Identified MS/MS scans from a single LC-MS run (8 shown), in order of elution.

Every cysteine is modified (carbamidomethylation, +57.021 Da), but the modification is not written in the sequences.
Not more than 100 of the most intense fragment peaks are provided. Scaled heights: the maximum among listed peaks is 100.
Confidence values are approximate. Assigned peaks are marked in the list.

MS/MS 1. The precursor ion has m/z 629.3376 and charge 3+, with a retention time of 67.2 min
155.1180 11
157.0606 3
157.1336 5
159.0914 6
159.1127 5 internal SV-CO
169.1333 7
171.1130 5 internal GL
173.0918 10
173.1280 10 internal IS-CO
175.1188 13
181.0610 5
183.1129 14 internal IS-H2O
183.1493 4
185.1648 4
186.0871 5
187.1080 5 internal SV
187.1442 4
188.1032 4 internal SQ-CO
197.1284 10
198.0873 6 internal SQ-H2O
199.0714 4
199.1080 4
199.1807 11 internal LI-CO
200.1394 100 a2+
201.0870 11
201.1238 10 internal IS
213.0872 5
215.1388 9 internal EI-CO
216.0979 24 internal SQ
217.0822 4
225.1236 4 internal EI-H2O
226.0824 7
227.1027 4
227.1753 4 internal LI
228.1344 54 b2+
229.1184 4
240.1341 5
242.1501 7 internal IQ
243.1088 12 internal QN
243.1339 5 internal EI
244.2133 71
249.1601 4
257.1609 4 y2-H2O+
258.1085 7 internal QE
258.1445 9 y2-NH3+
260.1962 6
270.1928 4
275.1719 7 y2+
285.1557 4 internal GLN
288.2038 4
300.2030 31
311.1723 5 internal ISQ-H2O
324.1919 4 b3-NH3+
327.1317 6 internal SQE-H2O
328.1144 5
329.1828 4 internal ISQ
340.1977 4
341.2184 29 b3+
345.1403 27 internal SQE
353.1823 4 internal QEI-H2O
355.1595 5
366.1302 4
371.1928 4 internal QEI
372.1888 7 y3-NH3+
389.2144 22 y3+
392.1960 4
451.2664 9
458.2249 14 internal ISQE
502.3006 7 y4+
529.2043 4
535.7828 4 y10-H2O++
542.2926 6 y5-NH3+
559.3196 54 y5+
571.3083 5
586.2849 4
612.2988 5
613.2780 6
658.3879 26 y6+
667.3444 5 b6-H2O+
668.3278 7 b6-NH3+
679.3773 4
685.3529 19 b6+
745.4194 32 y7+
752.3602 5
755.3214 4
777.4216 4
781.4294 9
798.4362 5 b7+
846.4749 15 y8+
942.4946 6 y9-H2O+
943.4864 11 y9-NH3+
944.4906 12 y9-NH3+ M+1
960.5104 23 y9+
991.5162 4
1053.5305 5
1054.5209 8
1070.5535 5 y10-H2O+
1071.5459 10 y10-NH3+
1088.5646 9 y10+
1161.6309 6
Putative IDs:
1. NLISQEIQNTSVGLNQK | secure
Residues whose order the peaks leave open: N1-L2, S4-E6, Q16-K17

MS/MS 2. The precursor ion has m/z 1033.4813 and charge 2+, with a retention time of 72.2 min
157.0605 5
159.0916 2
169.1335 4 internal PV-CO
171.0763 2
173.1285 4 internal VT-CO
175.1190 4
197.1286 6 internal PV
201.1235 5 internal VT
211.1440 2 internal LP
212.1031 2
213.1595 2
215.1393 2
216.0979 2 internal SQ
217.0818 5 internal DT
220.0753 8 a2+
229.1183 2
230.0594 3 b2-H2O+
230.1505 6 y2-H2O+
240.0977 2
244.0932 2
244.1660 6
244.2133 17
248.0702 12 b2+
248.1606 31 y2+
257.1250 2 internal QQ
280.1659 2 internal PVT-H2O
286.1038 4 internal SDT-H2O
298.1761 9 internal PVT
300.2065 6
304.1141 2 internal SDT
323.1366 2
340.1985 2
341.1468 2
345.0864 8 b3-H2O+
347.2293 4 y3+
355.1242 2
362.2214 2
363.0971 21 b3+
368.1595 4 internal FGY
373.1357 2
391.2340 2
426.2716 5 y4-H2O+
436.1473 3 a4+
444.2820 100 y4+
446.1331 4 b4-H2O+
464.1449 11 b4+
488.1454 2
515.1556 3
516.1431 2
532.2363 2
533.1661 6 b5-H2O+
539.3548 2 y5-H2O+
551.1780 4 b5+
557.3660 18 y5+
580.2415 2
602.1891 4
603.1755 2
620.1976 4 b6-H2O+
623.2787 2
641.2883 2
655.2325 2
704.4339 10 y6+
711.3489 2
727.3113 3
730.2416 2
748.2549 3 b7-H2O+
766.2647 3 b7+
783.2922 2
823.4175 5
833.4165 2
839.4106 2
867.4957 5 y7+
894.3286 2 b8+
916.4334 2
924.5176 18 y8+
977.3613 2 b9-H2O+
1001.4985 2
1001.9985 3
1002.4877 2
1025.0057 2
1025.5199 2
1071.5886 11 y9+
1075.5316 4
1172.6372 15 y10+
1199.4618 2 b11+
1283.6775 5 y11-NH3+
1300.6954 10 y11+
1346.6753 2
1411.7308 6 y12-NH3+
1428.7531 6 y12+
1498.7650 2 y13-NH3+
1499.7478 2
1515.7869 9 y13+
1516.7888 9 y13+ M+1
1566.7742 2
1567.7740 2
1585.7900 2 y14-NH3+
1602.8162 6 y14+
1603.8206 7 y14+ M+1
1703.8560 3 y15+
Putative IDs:
1. CSDTSSQQTFGYFLPVTK | secure
Residues whose order the peaks leave open: C1-S2, T17-K18

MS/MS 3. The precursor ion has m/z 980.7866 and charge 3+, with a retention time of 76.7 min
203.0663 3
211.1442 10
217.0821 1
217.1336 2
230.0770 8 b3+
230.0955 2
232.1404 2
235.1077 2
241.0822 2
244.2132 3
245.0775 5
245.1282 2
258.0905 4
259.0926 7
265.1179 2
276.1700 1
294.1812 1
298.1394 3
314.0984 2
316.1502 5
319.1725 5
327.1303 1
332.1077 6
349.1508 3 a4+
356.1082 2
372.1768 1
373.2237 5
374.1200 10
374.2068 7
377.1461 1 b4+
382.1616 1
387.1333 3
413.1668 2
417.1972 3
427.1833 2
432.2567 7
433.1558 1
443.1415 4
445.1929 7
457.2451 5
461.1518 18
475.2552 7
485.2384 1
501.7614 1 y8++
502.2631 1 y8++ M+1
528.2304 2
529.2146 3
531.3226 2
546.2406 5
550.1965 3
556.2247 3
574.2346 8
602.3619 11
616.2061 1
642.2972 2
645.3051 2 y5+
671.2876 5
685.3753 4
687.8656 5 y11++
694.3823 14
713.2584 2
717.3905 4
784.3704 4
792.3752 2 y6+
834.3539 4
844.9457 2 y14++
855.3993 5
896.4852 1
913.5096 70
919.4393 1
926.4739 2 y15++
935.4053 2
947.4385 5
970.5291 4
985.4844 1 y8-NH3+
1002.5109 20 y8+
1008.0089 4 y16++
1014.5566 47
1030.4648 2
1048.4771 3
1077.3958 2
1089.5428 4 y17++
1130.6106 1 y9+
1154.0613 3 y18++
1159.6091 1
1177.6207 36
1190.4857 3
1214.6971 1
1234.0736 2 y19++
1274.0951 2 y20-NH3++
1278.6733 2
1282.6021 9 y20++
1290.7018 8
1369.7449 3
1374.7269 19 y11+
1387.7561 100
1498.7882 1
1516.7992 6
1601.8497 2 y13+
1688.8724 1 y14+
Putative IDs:
1. GGDFPCEYYYSNIPFKPIFNNNQR | probable
Residues whose order the peaks leave open: G1-D3, N12-I13, P14-F15, P17-I18, N20-R24
Probably co-isolated: ISDEEPLYTPVDAVLSGR/2 at m/z 981.00, with y2+ at 232.1404, b3+ at 316.1502, y3+ at 319.1725, y4+ at 432.2567, b4+ at 445.1929, y5+ at 531.3226, b5+ at 574.2346, y6+ at 602.3619, b6+ at 671.2876, y7+ at 717.3905, b7+ at 784.3704, y9+ at 913.5096, b8+ at 947.4385, y10+ at 1014.5566, b9+ at 1048.4771, y11+ at 1177.6207, y12+ at 1290.7018, y13+ at 1387.7561, y14+ at 1516.7992

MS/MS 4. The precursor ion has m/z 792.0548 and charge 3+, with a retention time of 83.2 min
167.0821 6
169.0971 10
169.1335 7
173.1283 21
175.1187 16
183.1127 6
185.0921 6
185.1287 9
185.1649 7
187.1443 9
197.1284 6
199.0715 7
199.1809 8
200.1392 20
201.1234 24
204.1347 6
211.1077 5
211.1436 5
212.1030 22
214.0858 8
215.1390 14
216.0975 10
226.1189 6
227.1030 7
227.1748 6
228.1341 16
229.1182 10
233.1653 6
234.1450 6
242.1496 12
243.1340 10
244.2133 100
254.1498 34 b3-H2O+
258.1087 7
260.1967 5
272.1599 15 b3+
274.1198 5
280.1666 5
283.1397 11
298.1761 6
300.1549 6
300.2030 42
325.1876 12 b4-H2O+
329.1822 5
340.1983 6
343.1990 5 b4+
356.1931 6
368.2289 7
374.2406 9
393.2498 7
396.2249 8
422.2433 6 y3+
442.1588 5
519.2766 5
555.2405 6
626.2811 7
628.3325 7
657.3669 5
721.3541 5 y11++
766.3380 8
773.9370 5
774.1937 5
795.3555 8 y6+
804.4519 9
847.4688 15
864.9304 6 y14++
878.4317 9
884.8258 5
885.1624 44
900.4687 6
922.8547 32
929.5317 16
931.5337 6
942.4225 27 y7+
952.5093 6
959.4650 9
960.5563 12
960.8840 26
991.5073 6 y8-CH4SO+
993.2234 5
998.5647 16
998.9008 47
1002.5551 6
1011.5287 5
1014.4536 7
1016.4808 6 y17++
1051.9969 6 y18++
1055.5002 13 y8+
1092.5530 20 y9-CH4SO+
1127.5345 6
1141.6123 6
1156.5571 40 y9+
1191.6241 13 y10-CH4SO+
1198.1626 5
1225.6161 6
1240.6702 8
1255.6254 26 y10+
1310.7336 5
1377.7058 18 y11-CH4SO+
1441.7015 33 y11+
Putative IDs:
1. ASIADSTSSIWVTIFDEEM[+15.9949]KK | secure
Residues whose order the peaks leave open: A1-I3, D5-T7, S8-I10, D16-E18, M19-K21

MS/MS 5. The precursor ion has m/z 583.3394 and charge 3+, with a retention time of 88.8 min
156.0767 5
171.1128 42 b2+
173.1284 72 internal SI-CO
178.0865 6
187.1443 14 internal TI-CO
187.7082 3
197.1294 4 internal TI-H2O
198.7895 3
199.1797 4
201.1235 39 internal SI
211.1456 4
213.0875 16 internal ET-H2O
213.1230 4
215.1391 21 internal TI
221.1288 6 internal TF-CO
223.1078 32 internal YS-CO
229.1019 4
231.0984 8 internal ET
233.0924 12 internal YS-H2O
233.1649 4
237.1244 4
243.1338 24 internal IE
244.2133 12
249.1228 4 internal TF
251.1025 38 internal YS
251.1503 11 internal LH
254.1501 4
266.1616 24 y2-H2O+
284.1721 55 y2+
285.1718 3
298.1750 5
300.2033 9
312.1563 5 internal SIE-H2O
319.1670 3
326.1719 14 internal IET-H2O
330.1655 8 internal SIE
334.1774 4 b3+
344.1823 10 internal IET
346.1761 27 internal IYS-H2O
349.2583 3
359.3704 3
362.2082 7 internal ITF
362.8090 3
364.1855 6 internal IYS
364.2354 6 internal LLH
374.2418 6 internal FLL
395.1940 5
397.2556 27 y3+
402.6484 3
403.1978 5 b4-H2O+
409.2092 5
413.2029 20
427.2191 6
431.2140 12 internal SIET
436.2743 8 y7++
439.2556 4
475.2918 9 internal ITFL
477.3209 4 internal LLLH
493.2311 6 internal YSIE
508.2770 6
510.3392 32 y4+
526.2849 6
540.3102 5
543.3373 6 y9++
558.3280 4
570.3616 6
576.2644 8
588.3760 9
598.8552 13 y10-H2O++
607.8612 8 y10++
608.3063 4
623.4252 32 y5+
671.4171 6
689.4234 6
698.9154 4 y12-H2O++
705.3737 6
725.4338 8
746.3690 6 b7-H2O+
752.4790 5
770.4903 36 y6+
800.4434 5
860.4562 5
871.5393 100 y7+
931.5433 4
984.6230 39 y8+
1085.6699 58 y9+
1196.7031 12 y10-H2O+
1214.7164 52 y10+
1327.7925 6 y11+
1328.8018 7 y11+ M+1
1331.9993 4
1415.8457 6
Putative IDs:
1. GIYSIETITFLLLHK | secure
Residues whose order the peaks leave open: G1-I2, H14-K15

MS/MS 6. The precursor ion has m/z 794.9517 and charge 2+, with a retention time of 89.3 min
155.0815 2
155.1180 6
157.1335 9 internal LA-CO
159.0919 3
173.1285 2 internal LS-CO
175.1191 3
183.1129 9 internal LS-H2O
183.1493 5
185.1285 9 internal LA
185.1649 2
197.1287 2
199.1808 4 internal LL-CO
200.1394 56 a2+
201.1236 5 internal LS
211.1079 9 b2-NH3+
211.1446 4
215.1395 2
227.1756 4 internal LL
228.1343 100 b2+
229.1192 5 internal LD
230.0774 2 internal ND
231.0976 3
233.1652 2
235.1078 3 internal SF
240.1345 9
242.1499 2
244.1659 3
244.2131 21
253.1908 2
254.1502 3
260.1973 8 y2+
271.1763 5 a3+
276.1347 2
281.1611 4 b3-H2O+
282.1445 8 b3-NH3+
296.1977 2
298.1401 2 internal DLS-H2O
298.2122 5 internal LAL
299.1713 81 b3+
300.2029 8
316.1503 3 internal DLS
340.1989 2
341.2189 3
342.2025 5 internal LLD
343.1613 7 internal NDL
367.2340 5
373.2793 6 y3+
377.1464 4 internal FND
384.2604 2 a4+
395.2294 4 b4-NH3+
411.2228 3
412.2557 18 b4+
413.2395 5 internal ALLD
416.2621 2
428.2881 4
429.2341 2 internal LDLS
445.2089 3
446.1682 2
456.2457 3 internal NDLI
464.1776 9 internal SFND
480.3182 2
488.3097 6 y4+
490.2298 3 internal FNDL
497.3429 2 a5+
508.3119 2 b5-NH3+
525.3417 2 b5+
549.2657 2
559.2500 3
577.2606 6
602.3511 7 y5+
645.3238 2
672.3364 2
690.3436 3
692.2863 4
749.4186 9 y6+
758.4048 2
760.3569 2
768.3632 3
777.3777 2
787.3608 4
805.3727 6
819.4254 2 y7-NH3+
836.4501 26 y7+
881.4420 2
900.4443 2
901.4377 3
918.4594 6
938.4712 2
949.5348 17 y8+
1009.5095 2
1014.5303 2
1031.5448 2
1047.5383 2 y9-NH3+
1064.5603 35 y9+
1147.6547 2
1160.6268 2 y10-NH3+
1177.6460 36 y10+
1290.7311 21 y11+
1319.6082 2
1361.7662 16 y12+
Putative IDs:
1. NLALLDLSFNDLIK | secure
Residues whose order the peaks leave open: N1-L2, I13-K14

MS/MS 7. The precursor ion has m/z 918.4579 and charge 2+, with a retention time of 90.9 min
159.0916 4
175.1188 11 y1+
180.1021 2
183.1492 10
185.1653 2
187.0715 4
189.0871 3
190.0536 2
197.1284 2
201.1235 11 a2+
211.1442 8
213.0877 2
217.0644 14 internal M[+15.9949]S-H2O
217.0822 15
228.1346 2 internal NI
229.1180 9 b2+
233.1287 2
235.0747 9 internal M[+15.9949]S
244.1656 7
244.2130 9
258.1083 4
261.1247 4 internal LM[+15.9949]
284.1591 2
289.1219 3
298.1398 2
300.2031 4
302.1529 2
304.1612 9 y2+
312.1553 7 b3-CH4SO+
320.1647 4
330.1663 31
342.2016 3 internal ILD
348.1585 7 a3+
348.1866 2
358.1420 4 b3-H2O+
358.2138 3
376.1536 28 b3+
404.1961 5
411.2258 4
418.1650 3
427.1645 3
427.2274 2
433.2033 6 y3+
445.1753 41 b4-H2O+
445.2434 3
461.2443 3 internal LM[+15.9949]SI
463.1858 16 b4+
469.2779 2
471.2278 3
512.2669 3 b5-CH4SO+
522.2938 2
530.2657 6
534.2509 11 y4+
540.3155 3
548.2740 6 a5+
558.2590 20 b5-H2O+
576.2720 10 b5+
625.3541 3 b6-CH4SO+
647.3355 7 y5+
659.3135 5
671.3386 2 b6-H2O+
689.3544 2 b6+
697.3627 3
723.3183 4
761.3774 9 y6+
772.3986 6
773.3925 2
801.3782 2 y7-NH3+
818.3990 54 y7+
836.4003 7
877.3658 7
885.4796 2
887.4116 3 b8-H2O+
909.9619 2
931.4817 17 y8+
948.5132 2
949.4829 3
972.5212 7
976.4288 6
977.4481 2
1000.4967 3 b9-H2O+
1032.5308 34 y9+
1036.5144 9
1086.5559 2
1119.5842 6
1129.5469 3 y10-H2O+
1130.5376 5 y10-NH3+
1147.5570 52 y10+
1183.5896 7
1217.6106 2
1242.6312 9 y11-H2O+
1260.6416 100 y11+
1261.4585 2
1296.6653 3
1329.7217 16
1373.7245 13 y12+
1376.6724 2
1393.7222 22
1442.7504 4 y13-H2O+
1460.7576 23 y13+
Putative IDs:
1. DLM[+15.9949]SILDTIGNITEER | secure
Residues whose order the peaks leave open: D1-L2
Probably co-isolated: TDLLPLFSIIM[+15.9949]TACPK/2 at m/z 918.49, with b2+ at 217.0822, y2+ at 244.1656, b3+ at 330.1663, y3+ at 404.1961, y6+ at 723.3183, y7+ at 836.4003, y8+ at 949.4829, y9+ at 1036.5144, y10+ at 1183.5896, y11+ at 1296.6653, y12+ at 1393.7222

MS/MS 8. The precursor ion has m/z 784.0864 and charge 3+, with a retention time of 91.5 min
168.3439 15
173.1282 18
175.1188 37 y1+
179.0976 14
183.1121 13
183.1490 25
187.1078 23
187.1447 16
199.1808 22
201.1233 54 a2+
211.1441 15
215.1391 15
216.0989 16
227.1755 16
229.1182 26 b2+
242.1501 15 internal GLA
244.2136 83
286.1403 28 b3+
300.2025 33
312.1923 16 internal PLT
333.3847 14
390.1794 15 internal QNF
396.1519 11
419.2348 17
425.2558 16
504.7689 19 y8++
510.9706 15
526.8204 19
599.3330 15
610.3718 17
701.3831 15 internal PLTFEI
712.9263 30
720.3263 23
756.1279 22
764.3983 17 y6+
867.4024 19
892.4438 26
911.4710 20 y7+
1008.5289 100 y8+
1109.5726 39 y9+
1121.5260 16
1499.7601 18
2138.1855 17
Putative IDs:
1. DLGLAAPLTFEITPFSQNFIR | probable
Residues whose order the peaks leave open: D1-L2, L4-I12, S16-I20

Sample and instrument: In terms of species, the sample is from Entamoeba histolytica HM-1:IMSS. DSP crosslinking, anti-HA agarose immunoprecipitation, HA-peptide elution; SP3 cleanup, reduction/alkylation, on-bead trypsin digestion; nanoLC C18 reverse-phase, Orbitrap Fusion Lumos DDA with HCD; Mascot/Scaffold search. Experimental condition: strain: HM-1:IMSS; material: trophozoites; genotype: empty vector (pEhEx-HA mock); treatment: DSP crosslinking; medium: BIS medium; extract: anti-HA co-immunoprecipitation eluate. Proteolysis: trypsin. Instrument for these spectra: Orbitrap Fusion Lumos.